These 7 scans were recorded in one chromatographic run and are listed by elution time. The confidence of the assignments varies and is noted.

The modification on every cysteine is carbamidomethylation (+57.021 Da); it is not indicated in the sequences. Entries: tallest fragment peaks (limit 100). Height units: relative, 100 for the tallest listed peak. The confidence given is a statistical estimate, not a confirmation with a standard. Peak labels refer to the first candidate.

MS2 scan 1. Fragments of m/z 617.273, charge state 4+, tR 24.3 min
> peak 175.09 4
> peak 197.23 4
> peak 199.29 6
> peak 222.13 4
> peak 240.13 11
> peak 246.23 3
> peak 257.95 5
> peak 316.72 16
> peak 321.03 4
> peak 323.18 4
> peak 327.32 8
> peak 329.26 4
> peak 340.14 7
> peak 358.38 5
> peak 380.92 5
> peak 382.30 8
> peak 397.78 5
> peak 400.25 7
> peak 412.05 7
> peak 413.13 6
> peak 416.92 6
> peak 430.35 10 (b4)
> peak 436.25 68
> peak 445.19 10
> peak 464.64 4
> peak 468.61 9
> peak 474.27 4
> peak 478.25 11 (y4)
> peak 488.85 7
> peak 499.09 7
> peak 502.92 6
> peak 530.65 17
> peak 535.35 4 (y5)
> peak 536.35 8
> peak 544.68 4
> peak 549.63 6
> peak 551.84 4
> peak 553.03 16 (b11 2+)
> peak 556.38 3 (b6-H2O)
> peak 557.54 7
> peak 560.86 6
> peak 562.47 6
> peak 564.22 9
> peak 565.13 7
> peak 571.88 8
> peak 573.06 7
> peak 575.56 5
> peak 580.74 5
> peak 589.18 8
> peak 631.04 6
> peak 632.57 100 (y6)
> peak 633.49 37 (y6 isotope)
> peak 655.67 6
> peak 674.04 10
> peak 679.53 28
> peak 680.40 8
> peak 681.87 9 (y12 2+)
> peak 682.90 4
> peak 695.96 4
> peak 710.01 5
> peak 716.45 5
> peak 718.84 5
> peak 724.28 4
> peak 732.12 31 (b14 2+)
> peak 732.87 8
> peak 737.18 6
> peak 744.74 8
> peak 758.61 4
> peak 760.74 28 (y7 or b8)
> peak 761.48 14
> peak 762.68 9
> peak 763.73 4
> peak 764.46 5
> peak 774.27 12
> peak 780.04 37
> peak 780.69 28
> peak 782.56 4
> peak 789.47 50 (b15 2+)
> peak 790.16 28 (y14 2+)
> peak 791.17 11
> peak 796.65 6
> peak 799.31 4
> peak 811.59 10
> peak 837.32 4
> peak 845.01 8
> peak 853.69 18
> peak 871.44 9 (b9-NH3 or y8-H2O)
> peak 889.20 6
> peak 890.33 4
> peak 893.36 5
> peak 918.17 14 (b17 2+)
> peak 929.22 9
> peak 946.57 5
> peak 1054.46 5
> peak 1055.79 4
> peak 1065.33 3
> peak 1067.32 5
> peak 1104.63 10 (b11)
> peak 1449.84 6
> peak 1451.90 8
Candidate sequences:
1. KGEDGSGEKSEDQDDQ(+0.98)KPGSSER (more likely than not)
2. KGEDGSGEKSEDQDDQKPGSSER at M+1 (less likely)
Either deamidation, or the instrument picked a heavier isotope.

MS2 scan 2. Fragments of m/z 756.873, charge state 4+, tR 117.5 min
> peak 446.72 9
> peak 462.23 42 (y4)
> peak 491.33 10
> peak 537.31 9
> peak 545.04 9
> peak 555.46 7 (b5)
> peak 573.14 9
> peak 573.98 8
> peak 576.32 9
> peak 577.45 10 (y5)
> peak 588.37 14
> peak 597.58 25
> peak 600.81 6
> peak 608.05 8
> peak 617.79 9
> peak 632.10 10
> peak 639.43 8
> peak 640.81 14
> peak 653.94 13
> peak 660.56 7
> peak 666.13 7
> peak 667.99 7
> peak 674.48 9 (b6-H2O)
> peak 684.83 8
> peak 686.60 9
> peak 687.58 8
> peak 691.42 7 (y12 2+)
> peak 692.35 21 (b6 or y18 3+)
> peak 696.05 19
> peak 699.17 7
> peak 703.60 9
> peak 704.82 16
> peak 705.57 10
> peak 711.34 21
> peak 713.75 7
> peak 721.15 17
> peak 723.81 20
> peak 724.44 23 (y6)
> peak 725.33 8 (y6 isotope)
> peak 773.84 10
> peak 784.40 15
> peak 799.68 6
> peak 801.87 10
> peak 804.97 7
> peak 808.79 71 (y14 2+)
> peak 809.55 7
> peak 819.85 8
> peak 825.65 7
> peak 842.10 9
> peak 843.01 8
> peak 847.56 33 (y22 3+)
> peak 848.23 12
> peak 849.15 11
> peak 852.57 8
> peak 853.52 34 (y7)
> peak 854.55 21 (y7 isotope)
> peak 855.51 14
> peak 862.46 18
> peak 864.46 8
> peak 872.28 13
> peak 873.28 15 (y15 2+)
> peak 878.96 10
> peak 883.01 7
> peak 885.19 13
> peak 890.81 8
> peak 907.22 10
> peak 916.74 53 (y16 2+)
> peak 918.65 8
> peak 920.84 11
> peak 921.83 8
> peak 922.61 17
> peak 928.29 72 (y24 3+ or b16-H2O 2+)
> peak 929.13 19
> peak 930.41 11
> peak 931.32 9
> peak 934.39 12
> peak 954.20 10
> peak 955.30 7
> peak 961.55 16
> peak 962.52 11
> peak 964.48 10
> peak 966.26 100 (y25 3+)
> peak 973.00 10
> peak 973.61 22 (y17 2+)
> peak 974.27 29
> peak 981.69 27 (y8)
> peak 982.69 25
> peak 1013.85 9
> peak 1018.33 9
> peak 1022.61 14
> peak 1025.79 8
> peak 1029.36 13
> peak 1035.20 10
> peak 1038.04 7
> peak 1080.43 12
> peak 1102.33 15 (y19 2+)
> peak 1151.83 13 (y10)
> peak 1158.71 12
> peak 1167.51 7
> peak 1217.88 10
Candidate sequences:
1. KLLEAHEEQNSEAYTEAVKEFDSISR at M+1 (less likely)
2. KLLEAHEEQN(+0.98)SEAYTEAVKEFDSISR (less likely)
3. KLLEAHEEQ(+0.98)NSEAYTEAVKEFDSISR (less likely)

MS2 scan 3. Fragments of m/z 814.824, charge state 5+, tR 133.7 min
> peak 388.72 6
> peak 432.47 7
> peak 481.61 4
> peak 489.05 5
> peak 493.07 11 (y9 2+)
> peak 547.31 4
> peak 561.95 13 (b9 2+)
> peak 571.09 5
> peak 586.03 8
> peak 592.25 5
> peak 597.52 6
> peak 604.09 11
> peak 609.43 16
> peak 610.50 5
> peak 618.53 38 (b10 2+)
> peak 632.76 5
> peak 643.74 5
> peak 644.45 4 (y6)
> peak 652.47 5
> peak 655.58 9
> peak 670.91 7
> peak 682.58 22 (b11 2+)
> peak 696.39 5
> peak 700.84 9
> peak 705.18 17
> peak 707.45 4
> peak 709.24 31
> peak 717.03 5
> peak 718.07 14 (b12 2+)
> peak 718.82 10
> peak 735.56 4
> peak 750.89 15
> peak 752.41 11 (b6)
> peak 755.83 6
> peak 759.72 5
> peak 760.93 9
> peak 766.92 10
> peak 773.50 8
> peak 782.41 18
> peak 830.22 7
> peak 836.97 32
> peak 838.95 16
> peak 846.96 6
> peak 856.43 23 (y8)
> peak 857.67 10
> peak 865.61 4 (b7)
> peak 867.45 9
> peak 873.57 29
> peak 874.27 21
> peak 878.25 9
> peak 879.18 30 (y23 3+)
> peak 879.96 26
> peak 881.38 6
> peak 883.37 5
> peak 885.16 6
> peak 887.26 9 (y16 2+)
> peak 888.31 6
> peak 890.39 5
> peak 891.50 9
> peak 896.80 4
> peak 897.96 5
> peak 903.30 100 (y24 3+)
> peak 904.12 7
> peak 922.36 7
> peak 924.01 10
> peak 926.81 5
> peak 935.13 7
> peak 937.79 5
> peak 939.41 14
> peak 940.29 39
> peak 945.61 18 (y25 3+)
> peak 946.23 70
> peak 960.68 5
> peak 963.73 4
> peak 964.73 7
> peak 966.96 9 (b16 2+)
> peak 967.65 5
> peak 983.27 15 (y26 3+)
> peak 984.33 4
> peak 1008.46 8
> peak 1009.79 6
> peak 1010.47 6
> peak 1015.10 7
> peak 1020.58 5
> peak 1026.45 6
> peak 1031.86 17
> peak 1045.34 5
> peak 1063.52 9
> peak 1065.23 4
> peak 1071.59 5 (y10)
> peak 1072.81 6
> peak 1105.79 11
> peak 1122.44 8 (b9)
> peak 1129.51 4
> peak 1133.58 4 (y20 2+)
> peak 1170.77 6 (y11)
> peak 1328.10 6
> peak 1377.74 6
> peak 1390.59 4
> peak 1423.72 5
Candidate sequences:
1. KLHDEEIQELQAQIQEQHVQIDMDVSKPDLTAALR at M+1 (less likely)
2. KLHDEEIQELQAQ(+0.98)IQEQHVQIDMDVSKPDLTAALR (less likely)
3. KLHDEEIQELQ(+0.98)AQIQEQHVQIDMDVSKPDLTAALR (less likely)
4. KLHDEEIQ(+0.98)ELQAQIQEQHVQIDMDVSKPDLTAALR (less likely)
Organism: Bos taurus

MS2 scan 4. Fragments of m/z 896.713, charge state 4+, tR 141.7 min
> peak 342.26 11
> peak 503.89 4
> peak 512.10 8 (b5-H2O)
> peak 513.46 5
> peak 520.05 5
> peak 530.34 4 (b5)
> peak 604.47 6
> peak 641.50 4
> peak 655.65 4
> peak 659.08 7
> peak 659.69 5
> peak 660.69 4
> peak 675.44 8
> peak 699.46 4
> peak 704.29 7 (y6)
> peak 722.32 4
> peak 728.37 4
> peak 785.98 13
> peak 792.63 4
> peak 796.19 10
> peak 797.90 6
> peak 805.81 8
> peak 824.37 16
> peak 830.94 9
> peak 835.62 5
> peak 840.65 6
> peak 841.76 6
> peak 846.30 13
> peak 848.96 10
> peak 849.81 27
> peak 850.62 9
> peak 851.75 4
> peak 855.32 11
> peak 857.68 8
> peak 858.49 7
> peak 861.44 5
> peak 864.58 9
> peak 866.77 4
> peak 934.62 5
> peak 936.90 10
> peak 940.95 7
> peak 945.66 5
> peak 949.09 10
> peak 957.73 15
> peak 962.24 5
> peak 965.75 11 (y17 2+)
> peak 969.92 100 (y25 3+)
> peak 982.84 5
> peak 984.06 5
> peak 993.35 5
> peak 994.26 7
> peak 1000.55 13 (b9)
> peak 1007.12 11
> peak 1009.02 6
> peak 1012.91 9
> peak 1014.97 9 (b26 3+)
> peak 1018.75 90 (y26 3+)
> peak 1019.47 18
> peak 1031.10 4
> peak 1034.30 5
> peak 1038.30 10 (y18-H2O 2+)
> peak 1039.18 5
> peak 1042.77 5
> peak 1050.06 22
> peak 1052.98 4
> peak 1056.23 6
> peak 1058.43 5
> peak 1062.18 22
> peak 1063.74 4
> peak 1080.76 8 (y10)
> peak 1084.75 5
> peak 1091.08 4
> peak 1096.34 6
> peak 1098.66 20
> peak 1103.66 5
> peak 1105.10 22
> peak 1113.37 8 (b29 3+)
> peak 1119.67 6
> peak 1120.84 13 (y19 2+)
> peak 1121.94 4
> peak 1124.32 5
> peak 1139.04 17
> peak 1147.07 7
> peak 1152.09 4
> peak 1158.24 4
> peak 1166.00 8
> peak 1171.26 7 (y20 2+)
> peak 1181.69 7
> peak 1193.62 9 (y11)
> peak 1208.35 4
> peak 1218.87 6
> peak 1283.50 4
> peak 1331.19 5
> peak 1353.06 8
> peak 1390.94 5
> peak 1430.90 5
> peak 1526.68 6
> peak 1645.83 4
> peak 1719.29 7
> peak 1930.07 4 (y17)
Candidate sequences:
1. LGTEEFPLINQTFYPNHKEMLSSTTYPVVVK at M+1 (more likely than not)
2. LGTEEFPLIN(+0.98)QTFYPNHKEMLSSTTYPVVVK (less likely)
3. LGTEEFPLINQTFYPN(+0.98)HKEMLSSTTYPVVVK (less likely)
Either deamidation, or the instrument picked a heavier isotope.
Organism: Bos taurus

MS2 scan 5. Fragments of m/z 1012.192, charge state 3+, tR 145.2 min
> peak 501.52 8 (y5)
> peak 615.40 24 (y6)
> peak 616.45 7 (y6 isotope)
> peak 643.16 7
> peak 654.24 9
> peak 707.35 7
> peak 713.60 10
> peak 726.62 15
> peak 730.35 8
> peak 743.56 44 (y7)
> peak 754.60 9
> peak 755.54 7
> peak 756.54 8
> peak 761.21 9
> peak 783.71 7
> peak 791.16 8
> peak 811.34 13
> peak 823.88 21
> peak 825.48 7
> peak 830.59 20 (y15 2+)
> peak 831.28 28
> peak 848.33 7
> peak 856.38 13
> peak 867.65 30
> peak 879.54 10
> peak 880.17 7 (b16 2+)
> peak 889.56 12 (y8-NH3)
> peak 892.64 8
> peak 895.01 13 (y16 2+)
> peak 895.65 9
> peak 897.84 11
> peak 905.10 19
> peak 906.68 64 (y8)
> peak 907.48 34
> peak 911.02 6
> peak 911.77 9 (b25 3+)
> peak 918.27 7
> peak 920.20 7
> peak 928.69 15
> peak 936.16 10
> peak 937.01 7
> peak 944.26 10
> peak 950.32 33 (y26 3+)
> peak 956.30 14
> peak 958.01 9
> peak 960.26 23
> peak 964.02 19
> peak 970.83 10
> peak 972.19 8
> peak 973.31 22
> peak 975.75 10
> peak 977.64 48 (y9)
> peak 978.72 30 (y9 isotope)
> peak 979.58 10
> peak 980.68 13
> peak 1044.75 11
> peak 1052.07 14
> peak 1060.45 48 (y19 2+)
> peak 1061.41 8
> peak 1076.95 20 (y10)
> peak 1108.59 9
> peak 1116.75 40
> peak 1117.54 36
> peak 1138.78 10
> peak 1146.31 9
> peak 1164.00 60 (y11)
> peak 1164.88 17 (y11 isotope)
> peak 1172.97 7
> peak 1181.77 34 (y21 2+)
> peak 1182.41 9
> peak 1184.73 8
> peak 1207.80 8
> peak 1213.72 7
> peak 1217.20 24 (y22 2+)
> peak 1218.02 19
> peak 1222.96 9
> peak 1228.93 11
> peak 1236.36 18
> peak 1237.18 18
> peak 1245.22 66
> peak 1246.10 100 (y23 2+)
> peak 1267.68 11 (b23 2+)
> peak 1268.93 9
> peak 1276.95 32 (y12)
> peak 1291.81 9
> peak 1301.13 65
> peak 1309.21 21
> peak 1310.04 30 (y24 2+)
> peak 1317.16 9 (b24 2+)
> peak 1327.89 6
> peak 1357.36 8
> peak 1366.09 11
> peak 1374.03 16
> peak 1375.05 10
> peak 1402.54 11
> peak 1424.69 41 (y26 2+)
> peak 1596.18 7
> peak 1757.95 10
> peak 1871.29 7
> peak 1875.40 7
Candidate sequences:
1. SVTEQGAELSN(+0.98)EERNLLSVAYKNVVGAR (highly likely)
Chemical formula: C128H212N38O47 | Organism: Bos taurus

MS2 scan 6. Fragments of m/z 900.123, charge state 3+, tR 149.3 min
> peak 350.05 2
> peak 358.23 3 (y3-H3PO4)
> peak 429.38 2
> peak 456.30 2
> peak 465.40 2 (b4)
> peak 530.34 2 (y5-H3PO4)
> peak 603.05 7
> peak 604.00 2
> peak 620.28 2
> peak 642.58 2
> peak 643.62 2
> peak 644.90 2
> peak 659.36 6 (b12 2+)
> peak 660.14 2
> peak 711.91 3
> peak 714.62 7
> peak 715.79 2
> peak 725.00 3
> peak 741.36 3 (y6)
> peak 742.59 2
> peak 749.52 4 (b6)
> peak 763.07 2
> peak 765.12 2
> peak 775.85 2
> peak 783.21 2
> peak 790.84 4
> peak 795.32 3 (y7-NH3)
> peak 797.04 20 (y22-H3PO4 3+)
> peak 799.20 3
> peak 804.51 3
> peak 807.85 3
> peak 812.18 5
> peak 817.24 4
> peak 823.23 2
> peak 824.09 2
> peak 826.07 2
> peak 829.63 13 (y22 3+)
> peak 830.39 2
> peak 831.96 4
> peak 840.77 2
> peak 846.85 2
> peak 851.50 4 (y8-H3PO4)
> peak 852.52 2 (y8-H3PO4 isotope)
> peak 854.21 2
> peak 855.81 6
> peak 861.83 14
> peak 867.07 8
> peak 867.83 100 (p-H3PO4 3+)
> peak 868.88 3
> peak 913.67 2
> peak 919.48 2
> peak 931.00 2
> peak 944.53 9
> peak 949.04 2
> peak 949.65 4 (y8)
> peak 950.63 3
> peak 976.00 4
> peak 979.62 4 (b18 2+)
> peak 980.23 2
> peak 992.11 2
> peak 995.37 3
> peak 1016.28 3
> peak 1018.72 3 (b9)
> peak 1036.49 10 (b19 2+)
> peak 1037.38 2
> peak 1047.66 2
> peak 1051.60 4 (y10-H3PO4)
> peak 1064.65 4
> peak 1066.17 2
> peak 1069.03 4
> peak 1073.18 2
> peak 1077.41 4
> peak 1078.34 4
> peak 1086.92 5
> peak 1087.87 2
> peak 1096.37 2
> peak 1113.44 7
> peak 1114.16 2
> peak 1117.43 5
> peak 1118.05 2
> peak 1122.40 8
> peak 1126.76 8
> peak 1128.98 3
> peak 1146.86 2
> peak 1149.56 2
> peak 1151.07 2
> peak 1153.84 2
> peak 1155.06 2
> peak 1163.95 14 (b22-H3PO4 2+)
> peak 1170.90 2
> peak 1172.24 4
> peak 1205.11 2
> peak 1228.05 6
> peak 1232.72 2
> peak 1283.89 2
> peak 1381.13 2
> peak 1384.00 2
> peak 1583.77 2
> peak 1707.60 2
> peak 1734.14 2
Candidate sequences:
1. VIHDHFGIVEGLMTTVHAITAT(+79.97)QK (more likely than not)
2. VIHDHFGIVEGLMTTVHAIT(+79.97)ATQK (less likely)
The site of the modification is ambiguous.
Organism: Bos taurus

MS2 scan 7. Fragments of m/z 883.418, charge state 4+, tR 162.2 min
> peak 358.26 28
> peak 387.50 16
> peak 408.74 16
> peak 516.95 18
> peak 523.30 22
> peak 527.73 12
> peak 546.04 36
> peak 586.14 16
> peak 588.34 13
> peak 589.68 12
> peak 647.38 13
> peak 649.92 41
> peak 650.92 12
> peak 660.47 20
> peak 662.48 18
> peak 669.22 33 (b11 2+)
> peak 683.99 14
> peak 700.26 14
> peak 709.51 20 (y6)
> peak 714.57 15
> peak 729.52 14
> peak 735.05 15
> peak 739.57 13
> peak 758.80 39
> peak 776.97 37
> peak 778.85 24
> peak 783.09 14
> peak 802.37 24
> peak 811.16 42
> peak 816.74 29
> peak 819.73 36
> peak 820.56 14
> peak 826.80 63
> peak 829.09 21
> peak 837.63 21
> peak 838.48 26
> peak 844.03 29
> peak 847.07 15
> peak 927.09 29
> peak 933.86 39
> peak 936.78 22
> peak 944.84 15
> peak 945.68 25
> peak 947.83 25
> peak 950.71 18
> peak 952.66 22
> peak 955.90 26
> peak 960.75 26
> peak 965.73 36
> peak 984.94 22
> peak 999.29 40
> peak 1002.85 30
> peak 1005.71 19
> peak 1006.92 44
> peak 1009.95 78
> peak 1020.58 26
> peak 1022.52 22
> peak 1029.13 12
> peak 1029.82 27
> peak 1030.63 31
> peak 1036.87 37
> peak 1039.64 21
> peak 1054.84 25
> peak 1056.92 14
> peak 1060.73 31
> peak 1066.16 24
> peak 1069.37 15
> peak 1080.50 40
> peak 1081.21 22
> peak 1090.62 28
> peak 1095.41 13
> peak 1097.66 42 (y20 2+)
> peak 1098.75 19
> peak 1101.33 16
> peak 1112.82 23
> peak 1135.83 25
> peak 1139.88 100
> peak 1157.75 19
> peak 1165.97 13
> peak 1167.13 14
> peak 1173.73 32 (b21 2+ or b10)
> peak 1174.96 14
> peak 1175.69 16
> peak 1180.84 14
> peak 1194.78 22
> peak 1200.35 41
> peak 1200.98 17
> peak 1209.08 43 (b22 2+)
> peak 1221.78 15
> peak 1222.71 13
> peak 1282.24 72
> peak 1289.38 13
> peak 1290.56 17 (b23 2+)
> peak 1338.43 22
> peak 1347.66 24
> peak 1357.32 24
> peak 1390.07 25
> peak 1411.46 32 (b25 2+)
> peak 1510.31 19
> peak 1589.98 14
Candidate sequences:
1. KSPLTICFPEYTGSNTYEDAAAYIQAQFESK at M+1 (about even)
2. KSPLTICFPEYTGSN(+0.98)TYEDAAAYIQAQFESK (less likely)
Either deamidation, or the instrument picked a heavier isotope.

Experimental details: The analysed material came from Bos taurus. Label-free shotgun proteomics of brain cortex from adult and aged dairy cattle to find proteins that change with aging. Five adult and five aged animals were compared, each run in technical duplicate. Sample details: material: brain cortex; health: healthy; treatment: aged (16-24 years). Digestion protease: trypsin. MS/MS on LTQ Orbitrap, fragmentation by CID. Expect fragment mass errors of up to 0.5 m/z.